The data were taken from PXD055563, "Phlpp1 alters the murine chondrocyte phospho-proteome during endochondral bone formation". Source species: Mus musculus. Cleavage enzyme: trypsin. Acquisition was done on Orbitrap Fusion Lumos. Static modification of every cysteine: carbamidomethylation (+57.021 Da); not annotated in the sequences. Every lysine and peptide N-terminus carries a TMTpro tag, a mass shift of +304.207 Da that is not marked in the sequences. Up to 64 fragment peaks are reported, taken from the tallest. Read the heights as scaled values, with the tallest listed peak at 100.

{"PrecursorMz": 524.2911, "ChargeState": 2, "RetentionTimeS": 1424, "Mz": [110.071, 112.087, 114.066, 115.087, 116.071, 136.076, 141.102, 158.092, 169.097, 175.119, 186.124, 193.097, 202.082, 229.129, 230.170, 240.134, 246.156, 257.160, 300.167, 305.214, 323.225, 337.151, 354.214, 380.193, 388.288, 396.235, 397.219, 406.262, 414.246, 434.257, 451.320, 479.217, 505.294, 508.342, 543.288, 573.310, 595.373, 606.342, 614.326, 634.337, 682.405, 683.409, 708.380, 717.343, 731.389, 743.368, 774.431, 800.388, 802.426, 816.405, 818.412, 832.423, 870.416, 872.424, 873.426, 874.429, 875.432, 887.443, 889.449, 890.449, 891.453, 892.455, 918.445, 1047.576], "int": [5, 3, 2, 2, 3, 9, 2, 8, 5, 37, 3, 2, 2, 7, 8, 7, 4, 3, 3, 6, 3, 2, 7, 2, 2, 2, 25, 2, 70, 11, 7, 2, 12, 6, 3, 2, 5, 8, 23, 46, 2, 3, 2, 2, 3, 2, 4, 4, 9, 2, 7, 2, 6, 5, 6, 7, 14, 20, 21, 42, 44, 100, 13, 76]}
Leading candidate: EAEPAAR
ID confidence: very high, 99%
Also possible: none
Modifications: only the fixed ones | Calculated monoisotopic mass: 1046.5681 Da | Bonds covered: 6 of 6 | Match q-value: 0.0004 | Order taken from the database: none
Peak assignments:
Imm-R-NH3: 112.087
y1-NH3: 158.092
y1: 175.119
y2-NH3: 229.129
internal-PAA: 240.134
y2: 246.156
y3-NH3: 300.167
tag ion: 305.214
y4-H2O: 396.235
y4-NH3: 397.219
a1: 406.262
y4: 414.246
b1: 434.257
b2: 505.294
y5: 543.288
a3: 606.342
y6: 614.326
b3: 634.337
b4: 731.389
a5: 774.431
b5: 802.426
parent: 1047.576